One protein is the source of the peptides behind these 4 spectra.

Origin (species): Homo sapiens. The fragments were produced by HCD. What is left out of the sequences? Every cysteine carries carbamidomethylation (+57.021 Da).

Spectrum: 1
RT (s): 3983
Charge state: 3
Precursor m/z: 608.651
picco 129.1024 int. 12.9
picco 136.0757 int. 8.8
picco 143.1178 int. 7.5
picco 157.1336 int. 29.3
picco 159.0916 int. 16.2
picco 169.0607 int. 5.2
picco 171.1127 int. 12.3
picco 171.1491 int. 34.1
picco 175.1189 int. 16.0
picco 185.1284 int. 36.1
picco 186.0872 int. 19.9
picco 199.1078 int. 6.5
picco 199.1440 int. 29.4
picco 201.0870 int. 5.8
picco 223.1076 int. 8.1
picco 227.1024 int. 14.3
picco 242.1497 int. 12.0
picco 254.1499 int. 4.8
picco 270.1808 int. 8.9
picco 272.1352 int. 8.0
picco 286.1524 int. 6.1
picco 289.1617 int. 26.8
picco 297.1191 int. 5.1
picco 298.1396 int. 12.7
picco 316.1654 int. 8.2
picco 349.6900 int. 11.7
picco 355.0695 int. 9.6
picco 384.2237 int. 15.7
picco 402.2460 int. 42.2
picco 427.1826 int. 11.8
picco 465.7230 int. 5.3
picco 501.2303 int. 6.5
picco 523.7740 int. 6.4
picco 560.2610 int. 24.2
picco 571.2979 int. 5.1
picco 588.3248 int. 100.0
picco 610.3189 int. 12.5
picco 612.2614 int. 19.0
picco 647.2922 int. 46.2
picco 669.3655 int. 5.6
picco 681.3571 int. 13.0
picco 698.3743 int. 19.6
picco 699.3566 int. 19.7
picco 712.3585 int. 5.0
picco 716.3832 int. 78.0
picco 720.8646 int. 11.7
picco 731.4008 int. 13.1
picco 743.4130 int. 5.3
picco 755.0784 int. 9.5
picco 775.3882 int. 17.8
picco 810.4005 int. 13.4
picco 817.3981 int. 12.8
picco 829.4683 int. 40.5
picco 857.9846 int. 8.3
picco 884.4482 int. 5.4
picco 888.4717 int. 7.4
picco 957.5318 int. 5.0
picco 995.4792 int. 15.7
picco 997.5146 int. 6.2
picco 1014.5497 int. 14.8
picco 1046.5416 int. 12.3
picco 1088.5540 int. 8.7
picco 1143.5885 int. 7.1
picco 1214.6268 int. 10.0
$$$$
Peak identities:
588.3248: y4
716.3832: y5
402.2460: y3
829.4683: y6
171.1491: a2
199.1440: b2
289.1617: y2
186.0872: internal AN
699.3566: y5-NH3
612.2614: internal PQ[+0.9840]AEGQ
159.0916: immonium W
175.1189: y1
995.4792: b10
384.2237: b4
1014.5497: y8
227.1024: internal PQ[+0.9840]
810.4005: b8
681.3571: b7
298.1396: internal PQ[+0.9840]A
610.3189: b6
171.1127: internal VA
242.1497: internal QL
427.1826: internal PQ[+0.9840]AE
720.8646: y12(2+)
1214.6268: y10
270.1808: b3
272.1352: y2-NH3
143.1178: internal VA-CO
1143.5885: y9
199.1078: internal PQ[+0.9840]-CO
997.5146: y8-NH3
286.1524: y4-NH3(2+)
201.0870: internal Q[+0.9840]A
571.2979: y4-NH3
712.3585: y12-NH3(2+)
957.5318: y7
Best candidate: VVANPQ[+0.9840]AEGQLQWLNR
Certainty: 98%
Competing matches: none

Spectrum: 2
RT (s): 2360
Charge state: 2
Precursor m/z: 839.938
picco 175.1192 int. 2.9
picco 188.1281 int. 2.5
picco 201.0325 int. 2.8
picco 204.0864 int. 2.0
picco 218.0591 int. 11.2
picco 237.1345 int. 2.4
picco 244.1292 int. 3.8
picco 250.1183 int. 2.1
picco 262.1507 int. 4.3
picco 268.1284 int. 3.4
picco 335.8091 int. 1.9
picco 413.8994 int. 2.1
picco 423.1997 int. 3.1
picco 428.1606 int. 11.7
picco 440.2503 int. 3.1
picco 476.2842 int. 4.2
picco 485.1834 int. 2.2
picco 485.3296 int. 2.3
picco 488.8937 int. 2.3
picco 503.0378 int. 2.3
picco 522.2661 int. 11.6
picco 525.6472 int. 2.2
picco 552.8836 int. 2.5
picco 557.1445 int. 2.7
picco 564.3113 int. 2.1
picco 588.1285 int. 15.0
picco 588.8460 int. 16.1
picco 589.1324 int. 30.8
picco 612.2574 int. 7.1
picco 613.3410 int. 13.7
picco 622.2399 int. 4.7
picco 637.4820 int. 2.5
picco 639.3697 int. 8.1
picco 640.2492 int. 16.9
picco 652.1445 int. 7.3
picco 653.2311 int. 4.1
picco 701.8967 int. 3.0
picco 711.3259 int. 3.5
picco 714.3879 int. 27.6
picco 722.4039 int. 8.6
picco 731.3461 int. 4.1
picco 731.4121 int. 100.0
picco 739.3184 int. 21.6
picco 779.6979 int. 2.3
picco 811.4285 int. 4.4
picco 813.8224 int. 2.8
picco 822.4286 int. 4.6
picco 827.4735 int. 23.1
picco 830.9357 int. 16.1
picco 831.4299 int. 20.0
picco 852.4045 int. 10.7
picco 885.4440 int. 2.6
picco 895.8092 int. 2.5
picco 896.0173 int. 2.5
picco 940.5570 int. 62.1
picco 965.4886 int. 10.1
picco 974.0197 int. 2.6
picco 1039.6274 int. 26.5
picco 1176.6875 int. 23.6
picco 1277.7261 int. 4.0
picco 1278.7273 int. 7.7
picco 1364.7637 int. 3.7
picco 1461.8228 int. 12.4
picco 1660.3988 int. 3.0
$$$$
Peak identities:
731.4121: y13(2+)
940.5570: y8
714.3879: y6
1039.6274: y9
1176.6875: y10
827.4735: y7
739.3184: b7
831.4299: precursor-NH3(2+)
640.2492: b6
588.8460: y10(2+)
830.9357: precursor-H2O(2+)
613.3410: y5
1461.8228: y13
522.2661: internal PSTHV
218.0591: b2
852.4045: b8
965.4886: b9
722.4039: y13-H2O(2+)
639.3697: y11(2+)
612.2574: a6
622.2399: b6-H2O
811.4285: y14(2+)
262.1507: y2
476.2842: y4
1277.7261: y11
1364.7637: y12
711.3259: a7
423.1997: internal PSTH
175.1192: y1
237.1345: internal HV
485.1834: b5-H2O
Best candidate: GCPSTHVLLTHTISR
Certainty: 99%
Competing matches: none

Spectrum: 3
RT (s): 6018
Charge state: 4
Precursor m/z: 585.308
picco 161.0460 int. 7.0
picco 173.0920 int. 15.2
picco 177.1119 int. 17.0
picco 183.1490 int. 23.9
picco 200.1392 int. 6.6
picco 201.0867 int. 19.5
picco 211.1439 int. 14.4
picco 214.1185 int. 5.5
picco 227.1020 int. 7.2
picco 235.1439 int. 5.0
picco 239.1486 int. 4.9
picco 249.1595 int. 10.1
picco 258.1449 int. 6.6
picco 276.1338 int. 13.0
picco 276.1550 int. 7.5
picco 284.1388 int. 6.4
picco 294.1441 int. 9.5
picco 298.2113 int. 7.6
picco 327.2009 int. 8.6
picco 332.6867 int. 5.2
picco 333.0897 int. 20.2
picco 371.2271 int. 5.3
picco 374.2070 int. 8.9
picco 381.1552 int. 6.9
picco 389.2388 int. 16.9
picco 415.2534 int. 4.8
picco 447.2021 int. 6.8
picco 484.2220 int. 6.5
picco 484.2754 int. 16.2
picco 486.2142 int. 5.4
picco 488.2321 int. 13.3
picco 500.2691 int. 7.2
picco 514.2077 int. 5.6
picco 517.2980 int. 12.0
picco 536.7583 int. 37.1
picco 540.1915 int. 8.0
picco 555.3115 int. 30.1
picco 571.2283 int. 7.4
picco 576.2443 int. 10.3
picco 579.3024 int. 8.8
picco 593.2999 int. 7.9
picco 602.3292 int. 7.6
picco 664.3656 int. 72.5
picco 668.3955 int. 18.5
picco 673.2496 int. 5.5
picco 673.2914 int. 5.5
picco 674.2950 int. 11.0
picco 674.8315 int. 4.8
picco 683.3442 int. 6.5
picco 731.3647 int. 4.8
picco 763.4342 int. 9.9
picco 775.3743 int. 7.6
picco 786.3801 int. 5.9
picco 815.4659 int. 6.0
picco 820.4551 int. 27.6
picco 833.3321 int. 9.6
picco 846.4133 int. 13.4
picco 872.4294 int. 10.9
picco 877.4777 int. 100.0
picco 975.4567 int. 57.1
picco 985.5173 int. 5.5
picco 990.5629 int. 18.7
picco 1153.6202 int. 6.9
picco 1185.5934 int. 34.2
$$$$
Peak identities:
877.4777: y8
664.3656: y5
975.4567: b8
536.7583: b9(2+)
1185.5934: b10
820.4551: y7
183.1490: internal PI-CO
201.0867: b2
990.5629: y9
389.2388: y3
173.0920: a2
211.1439: internal PI
846.4133: b7
488.2321: b8(2+)
276.1338: internal FQ
517.2980: y4
576.2443: internal PWYE
763.4342: y6
374.2070: internal PIY
327.2009: internal LGGV
593.2999: b10(2+)
276.1550: y2
500.2691: y4-NH3
227.1020: internal EP
1153.6202: y10
447.2021: internal PWY
258.1449: y2-H2O
200.1392: internal AK
683.3442: b6
284.1388: internal PW
786.3801: internal PWYEPI
214.1185: internal GGV
371.2271: y3-H2O
332.6867: y5(2+)
674.8315: b11(2+)
Best candidate: AEAKPWYEPIYLGGVFQLEK
Certainty: 99%
Competing matches: none

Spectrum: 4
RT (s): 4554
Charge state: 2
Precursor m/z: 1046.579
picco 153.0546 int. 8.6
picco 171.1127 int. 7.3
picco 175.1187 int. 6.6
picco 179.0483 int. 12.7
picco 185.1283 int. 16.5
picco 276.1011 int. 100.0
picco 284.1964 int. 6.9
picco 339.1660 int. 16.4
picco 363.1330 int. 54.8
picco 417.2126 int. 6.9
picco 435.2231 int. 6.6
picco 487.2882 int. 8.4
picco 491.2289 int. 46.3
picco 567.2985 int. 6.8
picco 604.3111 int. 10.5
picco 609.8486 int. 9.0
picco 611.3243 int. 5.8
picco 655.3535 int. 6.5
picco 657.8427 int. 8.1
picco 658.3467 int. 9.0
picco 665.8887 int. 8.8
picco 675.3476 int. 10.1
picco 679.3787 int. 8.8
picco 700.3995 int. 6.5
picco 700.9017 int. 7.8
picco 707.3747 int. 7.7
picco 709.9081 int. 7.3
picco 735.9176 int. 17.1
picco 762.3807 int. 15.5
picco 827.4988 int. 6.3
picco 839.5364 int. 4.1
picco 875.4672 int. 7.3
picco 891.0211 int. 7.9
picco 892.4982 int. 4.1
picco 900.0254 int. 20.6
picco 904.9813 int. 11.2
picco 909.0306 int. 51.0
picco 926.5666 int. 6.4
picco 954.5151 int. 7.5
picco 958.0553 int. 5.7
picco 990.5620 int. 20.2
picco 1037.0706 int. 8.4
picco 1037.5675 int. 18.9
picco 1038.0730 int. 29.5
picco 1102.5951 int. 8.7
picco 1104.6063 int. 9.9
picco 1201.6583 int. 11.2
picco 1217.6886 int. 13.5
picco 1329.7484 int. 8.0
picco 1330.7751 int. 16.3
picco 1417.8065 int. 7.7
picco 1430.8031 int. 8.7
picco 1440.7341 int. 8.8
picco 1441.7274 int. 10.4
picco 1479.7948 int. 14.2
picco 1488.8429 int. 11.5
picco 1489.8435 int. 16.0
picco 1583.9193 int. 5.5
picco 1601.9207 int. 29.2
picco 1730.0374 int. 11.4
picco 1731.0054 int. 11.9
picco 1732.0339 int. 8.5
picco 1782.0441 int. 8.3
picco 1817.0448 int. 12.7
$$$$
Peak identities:
276.1011: y2
363.1330: y3
909.0306: b17(2+)
491.2289: y4
1038.0730: precursor-NH3(2+)
1601.9207: b15
900.0254: b17-H2O(2+)
990.5620: b9
1037.5675: precursor-H2O(2+)
735.9176: b14-H2O(2+)
185.1283: b2
1330.7751: b12
1489.8435: b14 iso1
762.3807: y7
1217.6886: b11
1817.0448: b17
179.0483: y1
1488.8429: b14
1201.6583: y11
904.9813: y16(2+)
604.3111: y5
675.3476: y6
1104.6063: b10
665.8887: b12(2+)
1430.8031: y13
1102.5951: y10
1329.7484: y12
700.9017: b13-H2O(2+) iso1
1417.8065: b13
954.5151: y17(2+)
171.1127: internal AV
875.4672: y8
284.1964: b3
700.3995: b13-H2O(2+)
1583.9193: b15-H2O
Best candidate: IAVSYQTKVNLLSAIKSPC
Certainty: 99%
Competing matches: none

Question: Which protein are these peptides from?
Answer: Tumor necrosis factor (TNF, P01375).

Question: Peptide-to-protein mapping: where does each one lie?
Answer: VVANPQAEGQLQWLNR (92-107), GCPSTHVLLTHTISR (144-158), IAVSYQTKVNLLSAIKSPC (159-177), AEAKPWYEPIYLGGVFQLEK (185-204).

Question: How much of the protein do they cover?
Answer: 30%, that is 70 of 233 residues.